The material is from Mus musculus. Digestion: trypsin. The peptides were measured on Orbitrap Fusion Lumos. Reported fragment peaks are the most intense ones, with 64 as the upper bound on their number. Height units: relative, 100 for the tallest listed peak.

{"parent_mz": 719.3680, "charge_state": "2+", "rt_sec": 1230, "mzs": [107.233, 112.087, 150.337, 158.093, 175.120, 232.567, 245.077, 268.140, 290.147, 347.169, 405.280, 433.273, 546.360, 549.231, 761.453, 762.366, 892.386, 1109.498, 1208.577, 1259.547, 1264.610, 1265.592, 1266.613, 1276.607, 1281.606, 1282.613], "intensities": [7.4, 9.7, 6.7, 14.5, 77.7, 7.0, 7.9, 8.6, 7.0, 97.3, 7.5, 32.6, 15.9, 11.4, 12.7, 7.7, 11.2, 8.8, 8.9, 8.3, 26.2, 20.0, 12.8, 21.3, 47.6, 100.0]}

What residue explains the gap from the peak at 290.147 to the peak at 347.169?
The residue mass of glycine (G) is 57.021, which matches the gap of 57.022.

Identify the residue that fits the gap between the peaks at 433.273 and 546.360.
The peaks are 113.087 apart, matching leucine or isoleucine (L/I) with residue mass 113.084.

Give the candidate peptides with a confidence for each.
[TMTpro]-QLSQQSDGDR
Match probability: 99%

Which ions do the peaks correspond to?
immonium R-NH3	112.087
y1-NH3	158.093
y1	175.120
y2	290.147
y3	347.169
a1	405.280
b1	433.273
b2	546.360
y5	549.231
b4	761.453
y8	892.386